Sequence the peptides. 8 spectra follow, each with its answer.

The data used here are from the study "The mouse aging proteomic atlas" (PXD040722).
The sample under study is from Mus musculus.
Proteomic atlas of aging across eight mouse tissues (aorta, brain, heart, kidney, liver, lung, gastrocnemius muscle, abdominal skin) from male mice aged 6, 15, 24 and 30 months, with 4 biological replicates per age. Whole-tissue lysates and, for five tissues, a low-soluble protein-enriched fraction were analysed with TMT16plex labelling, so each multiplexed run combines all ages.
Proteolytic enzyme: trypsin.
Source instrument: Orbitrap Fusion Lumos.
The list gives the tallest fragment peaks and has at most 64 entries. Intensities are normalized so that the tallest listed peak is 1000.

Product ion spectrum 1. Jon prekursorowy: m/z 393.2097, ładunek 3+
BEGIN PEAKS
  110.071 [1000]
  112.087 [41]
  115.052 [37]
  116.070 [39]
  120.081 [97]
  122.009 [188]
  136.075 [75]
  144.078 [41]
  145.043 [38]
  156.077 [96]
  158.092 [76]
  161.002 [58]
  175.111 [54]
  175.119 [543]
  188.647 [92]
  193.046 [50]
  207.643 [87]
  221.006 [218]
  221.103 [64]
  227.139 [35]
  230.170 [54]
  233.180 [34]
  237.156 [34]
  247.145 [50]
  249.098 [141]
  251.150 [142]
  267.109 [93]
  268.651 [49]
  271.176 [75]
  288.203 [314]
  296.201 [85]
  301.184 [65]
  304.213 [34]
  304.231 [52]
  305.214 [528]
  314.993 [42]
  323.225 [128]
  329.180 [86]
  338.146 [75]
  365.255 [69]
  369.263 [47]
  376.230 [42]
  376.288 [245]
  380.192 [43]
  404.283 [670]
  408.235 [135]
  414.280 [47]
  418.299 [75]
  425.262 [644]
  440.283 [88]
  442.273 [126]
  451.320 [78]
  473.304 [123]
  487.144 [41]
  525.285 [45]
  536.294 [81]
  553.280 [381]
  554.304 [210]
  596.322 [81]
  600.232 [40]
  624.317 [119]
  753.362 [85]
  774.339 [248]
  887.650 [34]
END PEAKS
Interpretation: [+304.2071]-VC[+45.9877]AEHLR [probable, 90%]
Fragment assignments: 175.119 -> y1 +R | 288.203 -> y2 +L | 425.262 -> y3 +H | 554.304 -> y4 +E | 774.339 -> y6 +C[+45.9877]A | 404.283 -> b1 +[+304.2071]-V | 553.280 -> b2 +C[+45.9877] | 624.317 -> b3 +A | 753.362 -> b4 +E | 158.092 -> y1-NH3 | 271.176 -> y2-NH3 | 408.235 -> y3-NH3 | 536.294 -> y4-H2O | 268.651 -> y4-H2O++ | 376.288 -> a1 | 525.285 -> a2 | 596.322 -> a3 | 249.098 -> int EH-H2O | 251.150 -> int HL | 267.109 -> int EH | 338.146 -> int AEH | 380.192 -> int EHL | 487.144 -> int C[+45.9877]AEH | 110.071 -> imm. H | 112.087 -> imm. R-NH3 | 305.214 -> cleaved tag

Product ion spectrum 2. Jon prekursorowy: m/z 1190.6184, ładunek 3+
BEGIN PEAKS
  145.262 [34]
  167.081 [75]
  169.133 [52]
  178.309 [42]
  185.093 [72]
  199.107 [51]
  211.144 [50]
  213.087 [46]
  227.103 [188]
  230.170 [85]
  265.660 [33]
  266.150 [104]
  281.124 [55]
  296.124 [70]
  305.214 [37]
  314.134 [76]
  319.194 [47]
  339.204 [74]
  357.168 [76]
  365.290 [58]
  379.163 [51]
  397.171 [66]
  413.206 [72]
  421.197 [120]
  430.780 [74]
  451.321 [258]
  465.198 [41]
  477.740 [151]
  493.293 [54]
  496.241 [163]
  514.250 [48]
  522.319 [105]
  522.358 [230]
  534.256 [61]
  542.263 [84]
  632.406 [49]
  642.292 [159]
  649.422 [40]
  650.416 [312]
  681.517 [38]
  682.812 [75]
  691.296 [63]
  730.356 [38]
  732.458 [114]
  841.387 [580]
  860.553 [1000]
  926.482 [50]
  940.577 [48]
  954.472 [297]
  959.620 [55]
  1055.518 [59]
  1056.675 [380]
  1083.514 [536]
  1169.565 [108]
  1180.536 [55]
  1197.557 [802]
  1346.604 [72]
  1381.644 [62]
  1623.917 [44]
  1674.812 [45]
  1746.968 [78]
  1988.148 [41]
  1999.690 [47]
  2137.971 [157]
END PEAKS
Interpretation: [+304.2071]-STC[+45.9877]AQLENPSVETLPESTFEPVPIQAK[+304.2071] [probable, 90%]
Fragment assignments: 451.321 -> y1 +K[+304.2071] | 522.358 -> y2 +A | 650.416 -> y3 +Q | 860.553 -> y5 +PI | 430.780 -> y5++ | 959.620 -> y6 +V | 1056.675 -> y7 +P | 1746.968 -> y13 | 493.293 -> b2 +[+304.2071]-ST | 642.292 -> b3 +C[+45.9877] | 841.387 -> b5 +AQ | 954.472 -> b6 +L | 1083.514 -> b7 +E | 1197.557 -> b8 +N | 1381.644 -> b10 +PS | 632.406 -> y3-H2O | 1180.536 -> b8-NH3 | 926.482 -> a6 | 1055.518 -> a7 | 1169.565 -> a8 | 167.081 -> int PS-H2O | 185.093 -> int PS | 199.107 -> int PE-CO | 211.144 -> int LP | 227.103 -> int PE | 296.124 -> int PES-H2O | 314.134 -> int PES | 339.204 -> int PIQ | 413.206 -> int PSVE | 465.198 -> int ESTF | 514.250 -> int PSVET | 691.296 -> int PESTFE | 305.214 -> cleaved tag

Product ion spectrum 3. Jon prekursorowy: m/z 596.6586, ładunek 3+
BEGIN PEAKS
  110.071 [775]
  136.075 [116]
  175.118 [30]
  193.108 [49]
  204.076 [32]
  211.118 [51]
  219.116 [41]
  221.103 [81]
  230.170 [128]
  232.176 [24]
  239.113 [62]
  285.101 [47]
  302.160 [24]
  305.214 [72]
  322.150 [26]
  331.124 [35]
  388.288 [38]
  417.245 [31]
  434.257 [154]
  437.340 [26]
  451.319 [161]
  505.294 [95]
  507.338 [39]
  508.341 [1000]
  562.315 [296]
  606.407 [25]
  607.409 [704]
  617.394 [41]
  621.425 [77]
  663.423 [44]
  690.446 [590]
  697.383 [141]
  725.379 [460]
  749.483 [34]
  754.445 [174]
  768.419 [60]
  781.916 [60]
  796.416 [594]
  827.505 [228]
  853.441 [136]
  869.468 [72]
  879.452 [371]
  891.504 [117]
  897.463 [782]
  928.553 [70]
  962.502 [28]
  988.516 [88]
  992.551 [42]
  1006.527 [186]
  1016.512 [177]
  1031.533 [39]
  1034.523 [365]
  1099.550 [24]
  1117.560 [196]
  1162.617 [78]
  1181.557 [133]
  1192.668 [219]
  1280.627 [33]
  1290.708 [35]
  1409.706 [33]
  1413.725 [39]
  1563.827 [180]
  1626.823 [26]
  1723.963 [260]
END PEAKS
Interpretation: [TMTpro]-EAGYATHM[Oxidation]VGK[TMTpro] [secure, 99%]
Residues whose order the peaks leave open: none
Fragment assignments: 451.319 -> y1 +K[TMTpro] | 508.341 -> y2 +G | 607.409 -> y3 +V | 754.445 -> y4 +M[Oxidation] | 891.504 -> y5 +H | 992.551 -> y6 +T | 434.257 -> b1 +[TMTpro]-E | 505.294 -> b2 +A | 562.315 -> b3 +G | 725.379 -> b4 +Y | 796.416 -> b5 +A | 897.463 -> b6 +T | 1034.523 -> b7 +H | 1181.557 -> b8 +M[Oxidation] | 1280.627 -> b9 +V | 690.446 -> y4-CH4SO | 827.505 -> y5-CH4SO | 928.553 -> y6-CH4SO | 1290.708 -> y10-CH4SO | 879.452 -> b6-H2O | 1016.512 -> b7-H2O | 1117.560 -> b8-CH4SO | 697.383 -> a4 | 768.419 -> a5 | 869.468 -> a6 | 1006.527 -> a7 | 211.118 -> int TH-CO | 221.103 -> int TH-H2O | 239.113 -> int TH | 285.101 -> int HM[Oxidation] | 110.071 -> imm. H | 136.075 -> imm. Y | 305.214 -> cleaved tag

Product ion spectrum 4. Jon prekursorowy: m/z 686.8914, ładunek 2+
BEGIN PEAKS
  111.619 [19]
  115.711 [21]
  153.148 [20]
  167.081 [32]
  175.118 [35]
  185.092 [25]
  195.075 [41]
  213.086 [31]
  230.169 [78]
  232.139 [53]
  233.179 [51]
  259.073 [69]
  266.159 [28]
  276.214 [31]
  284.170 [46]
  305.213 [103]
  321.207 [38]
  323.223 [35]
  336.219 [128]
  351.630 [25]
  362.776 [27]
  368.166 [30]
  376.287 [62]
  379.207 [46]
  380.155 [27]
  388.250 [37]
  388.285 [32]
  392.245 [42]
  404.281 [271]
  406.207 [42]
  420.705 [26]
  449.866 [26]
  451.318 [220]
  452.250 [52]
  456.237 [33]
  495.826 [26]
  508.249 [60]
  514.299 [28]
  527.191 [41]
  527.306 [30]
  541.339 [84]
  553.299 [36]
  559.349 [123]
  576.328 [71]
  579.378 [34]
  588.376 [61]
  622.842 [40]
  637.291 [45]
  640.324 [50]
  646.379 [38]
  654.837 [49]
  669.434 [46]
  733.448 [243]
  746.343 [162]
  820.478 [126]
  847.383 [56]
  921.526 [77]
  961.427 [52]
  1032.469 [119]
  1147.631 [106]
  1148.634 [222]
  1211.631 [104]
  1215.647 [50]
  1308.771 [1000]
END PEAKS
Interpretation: [TMTpro]-M[Oxidation]TSPGQK[TMTpro] [secure, 98%]
Residues whose order the peaks leave open: P4-G5
Fragment assignments: 451.318 -> y1 +K[TMTpro] | 579.378 -> y2 +Q | 733.448 -> y4 +PG | 820.478 -> y5 +S | 921.526 -> y6 +T | 452.250 -> b1 +[TMTpro]-M[Oxidation] | 553.299 -> b2 +T | 640.324 -> b3 +S | 576.328 -> b3-CH4SO | 305.213 -> cleaved tag

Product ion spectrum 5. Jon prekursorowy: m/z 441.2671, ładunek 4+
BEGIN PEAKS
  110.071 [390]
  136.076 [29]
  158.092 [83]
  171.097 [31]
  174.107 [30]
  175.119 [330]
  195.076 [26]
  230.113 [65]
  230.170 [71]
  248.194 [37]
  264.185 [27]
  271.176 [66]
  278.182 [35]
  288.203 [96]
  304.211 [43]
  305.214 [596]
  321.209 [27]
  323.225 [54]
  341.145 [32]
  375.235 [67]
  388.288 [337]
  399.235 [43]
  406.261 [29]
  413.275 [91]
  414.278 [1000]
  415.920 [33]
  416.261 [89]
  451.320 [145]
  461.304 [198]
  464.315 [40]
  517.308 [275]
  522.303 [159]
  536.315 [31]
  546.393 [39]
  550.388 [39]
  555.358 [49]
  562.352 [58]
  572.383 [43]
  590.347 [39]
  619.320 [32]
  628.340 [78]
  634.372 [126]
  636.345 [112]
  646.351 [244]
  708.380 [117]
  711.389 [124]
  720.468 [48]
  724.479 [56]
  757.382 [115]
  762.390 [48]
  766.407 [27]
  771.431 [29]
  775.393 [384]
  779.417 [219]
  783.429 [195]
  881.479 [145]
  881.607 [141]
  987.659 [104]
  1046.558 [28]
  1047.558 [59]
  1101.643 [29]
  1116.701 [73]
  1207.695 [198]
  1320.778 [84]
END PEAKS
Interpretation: [TMTpro]-HLK[TMTpro]EETQLR [secure, 99%]
Residues whose order the peaks leave open: none
Fragment assignments: 175.119 -> y1 +R | 288.203 -> y2 +L | 416.261 -> y3 +Q | 517.308 -> y4 +T | 646.351 -> y5 +E | 775.393 -> y6 +E | 1207.695 -> y7 +K[TMTpro] | 1320.778 -> y8 +L | 555.358 -> b2 +[TMTpro]-HL | 278.182 -> b2++ | 987.659 -> b3 +K[TMTpro] | 1116.701 -> b4 +E | 415.920 -> b5+++ +E | 158.092 -> y1-NH3 | 271.176 -> y2-NH3 | 399.235 -> y3-NH3 | 628.340 -> y5-H2O | 757.382 -> y6-H2O | 414.278 -> a1 | 230.113 -> int TQ | 546.393 -> int LK[TMTpro] | 562.352 -> int K[TMTpro]E | 110.071 -> imm. H | 305.214 -> cleaved tag

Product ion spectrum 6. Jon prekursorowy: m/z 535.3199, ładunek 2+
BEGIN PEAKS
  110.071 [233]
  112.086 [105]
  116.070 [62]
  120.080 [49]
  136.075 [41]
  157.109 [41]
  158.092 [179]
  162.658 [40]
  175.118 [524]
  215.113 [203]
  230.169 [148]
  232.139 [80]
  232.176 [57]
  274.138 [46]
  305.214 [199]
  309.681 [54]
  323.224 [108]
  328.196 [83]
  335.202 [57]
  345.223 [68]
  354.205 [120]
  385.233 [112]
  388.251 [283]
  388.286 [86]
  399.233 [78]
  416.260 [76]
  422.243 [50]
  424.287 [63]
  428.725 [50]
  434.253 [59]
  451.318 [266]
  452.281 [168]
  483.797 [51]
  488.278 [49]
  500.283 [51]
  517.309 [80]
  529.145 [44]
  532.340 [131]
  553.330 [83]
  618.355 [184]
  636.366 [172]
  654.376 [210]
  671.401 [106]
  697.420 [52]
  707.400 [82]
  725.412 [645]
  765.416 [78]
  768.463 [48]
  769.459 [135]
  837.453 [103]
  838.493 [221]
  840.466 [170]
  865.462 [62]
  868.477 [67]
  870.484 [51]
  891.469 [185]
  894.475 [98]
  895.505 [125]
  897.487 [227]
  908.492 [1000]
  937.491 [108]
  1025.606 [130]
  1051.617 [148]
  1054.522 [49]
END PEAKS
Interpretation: [TMTpro]-FTTALGR [secure, 99%]
Residues whose order the peaks leave open: none
Fragment assignments: 175.118 -> y1 +R | 232.139 -> y2 +G | 345.223 -> y3 +L | 416.260 -> y4 +A | 517.309 -> y5 +T | 618.355 -> y6 +T | 309.681 -> y6++ | 452.281 -> b1 +[TMTpro]-F | 553.330 -> b2 +T | 654.376 -> b3 +T | 725.412 -> b4 +A | 838.493 -> b5 +L | 157.109 -> y1-H2O | 158.092 -> y1-NH3 | 215.113 -> y2-NH3 | 328.196 -> y3-NH3 | 399.233 -> y4-NH3 | 500.283 -> y5-NH3 | 636.366 -> b3-H2O | 707.400 -> b4-H2O | 424.287 -> a1 | 697.420 -> a4 | 274.138 -> int TTA | 112.086 -> imm. R-NH3 | 120.080 -> imm. F | 305.214 -> cleaved tag

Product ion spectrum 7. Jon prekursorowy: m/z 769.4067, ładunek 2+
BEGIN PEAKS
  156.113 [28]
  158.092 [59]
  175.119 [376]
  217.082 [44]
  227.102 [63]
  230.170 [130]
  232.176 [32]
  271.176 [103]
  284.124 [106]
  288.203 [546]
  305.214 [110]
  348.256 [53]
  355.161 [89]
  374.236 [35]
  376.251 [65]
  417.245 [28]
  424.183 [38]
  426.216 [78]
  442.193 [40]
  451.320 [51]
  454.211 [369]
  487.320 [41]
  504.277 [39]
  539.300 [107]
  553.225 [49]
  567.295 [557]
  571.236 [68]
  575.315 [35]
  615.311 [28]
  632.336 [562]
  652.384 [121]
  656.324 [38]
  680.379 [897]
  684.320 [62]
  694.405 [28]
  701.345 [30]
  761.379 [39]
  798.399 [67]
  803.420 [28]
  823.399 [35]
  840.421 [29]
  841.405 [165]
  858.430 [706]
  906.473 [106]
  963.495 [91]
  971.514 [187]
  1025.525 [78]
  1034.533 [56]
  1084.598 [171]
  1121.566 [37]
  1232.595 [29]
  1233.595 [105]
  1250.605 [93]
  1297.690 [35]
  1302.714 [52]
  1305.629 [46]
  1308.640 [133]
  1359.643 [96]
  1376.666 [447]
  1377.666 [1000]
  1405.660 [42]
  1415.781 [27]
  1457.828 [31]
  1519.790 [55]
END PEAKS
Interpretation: [+304.2071]-C[+45.9877]LLPEGASELR [probable, 90%]
Fragment assignments: 175.119 -> y1 +R | 288.203 -> y2 +L | 417.245 -> y3 +E | 504.277 -> y4 +S | 575.315 -> y5 +A | 632.336 -> y6 +G | 761.379 -> y7 +E | 858.430 -> y8 +P | 971.514 -> y9 +L | 1084.598 -> y10 +L | 454.211 -> b1 +[+304.2071]-C[+45.9877] | 567.295 -> b2 +L | 680.379 -> b3 +L | 906.473 -> b5 +PE | 963.495 -> b6 +G | 1034.533 -> b7 +A | 1121.566 -> b8 +S | 1250.605 -> b9 +E | 158.092 -> y1-NH3 | 271.176 -> y2-NH3 | 615.311 -> y6-NH3 | 840.421 -> y8-H2O | 841.405 -> y8-NH3 | 1232.595 -> b9-H2O | 426.216 -> a1 | 539.300 -> a2 | 652.384 -> a3 | 217.082 -> int SE | 227.102 -> int PE | 284.124 -> int PEG | 355.161 -> int PEGA | 442.193 -> int PEGAS | 571.236 -> int PEGASE | 305.214 -> cleaved tag

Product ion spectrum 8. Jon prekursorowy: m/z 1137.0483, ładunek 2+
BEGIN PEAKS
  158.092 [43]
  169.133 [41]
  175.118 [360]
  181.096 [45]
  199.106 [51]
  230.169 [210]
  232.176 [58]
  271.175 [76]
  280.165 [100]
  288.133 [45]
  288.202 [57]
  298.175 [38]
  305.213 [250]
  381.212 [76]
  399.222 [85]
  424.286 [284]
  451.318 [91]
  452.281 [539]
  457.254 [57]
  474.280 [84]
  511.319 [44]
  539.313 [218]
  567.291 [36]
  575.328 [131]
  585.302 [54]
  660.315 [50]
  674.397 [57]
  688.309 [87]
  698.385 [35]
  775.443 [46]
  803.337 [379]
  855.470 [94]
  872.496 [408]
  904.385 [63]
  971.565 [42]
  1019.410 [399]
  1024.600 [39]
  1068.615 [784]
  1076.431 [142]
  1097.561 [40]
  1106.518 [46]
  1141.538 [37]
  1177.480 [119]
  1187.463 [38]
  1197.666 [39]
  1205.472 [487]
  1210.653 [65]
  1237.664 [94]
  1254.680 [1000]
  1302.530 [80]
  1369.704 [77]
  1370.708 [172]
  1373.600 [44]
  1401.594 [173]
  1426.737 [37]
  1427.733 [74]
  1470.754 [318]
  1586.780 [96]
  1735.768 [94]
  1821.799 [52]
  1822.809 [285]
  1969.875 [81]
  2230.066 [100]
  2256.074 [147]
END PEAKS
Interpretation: [+304.2071]-FSC[+45.9877]DTDGEPVPTVTWLR [probable, 90%]
Fragment assignments: 175.118 -> y1 +R | 288.202 -> y2 +L | 474.280 -> y3 +W | 575.328 -> y4 +T | 674.397 -> y5 +V | 775.443 -> y6 +T | 872.496 -> y7 +P | 971.565 -> y8 +V | 1068.615 -> y9 +P | 1197.666 -> y10 +E | 1254.680 -> y11 +G | 1369.704 -> y12 +D | 1470.754 -> y13 +T | 1821.799 -> y16 +SC[+45.9877]D | 452.281 -> b1 +[+304.2071]-F | 539.313 -> b2 +S | 688.309 -> b3 +C[+45.9877] | 803.337 -> b4 +D | 904.385 -> b5 +T | 1019.410 -> b6 +D | 1076.431 -> b7 +G | 1205.472 -> b8 +E | 1302.530 -> b9 +P | 1401.594 -> b10 +V | 158.092 -> y1-NH3 | 271.175 -> y2-NH3 | 457.254 -> y3-NH3 | 855.470 -> y7-NH3 | 1237.664 -> y11-NH3 | 1187.463 -> b8-H2O | 424.286 -> a1 | 511.319 -> a2 | 660.315 -> a3 | 1177.480 -> a8 | 1373.600 -> a10 | 181.096 -> int PT-H2O | 199.106 -> int PT | 280.165 -> int VPT-H2O | 288.133 -> int TW | 298.175 -> int VPT | 399.222 -> int PTVT | 585.302 -> int PTVTW | 698.385 -> int PTVTWL | 305.213 -> cleaved tag